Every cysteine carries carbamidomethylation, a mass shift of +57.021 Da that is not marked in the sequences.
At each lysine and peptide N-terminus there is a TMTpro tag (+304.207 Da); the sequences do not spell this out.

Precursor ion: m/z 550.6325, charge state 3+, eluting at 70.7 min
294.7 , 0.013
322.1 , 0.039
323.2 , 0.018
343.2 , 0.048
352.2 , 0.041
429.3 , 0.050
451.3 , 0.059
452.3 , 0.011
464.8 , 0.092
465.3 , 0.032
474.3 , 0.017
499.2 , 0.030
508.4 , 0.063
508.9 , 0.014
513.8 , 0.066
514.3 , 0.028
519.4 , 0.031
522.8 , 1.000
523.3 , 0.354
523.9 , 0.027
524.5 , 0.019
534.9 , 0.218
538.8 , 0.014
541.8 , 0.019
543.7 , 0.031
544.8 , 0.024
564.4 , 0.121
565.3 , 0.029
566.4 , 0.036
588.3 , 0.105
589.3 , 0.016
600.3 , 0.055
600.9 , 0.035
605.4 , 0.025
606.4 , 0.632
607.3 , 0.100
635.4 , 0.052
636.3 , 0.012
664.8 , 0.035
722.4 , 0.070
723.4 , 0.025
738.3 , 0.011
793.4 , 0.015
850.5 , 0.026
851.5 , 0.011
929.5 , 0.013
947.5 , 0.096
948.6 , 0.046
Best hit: DVSPPGASALEFR - confident
Elemental formula: C67[13C]7H117N17[15N]2O23
Bonds covered: 10 of 12
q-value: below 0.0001
From protein: Putative oxidoreductase (Putative secreted protein) (KY5_7082, A0A291QJV4)
Position in protein: 95-107
Precursor neutral mass: 1648.876 Da
Residues whose order the peaks leave open: D1-V2, F12-R13
Explained peaks: y2 322.1 | b6(2+) 429.3 | y3 451.3 | y3+i 452.3 | b7(2+) 464.8 | b8(2+) 508.4 | b2 519.4 | y10(2+) 522.8 | b9-18(2+) 534.9 | b9(2+) 543.7 | y4 564.4 | y4+i 565.3 | y11(2+) 566.4 | b3-18 588.3 | b3-18+i 589.3 | b10(2+) 600.3 | b3 606.4 | b3+i 607.3 | y5 635.4 | y5+i 636.3 | b11(2+) 664.8 | y6 722.4 | y6+i 723.4 | y7 793.4 | y8 850.5 | y8+i 851.5 | y9 947.5 | y9+i 948.6

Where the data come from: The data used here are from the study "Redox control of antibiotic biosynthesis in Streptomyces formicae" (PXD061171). Taxonomy: Streptomyces formicae. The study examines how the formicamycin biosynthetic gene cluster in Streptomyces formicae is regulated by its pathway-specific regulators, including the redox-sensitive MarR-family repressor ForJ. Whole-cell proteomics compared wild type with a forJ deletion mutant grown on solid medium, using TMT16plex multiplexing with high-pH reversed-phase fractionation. Experimental condition: material: whole-cell biomass; medium: SFM agar; time: 5 days growth. The enzyme used for digestion was trypsin. Data were collected with CID fragmentation on Orbitrap Eclipse. Fragment tolerance: 0.5 m/z.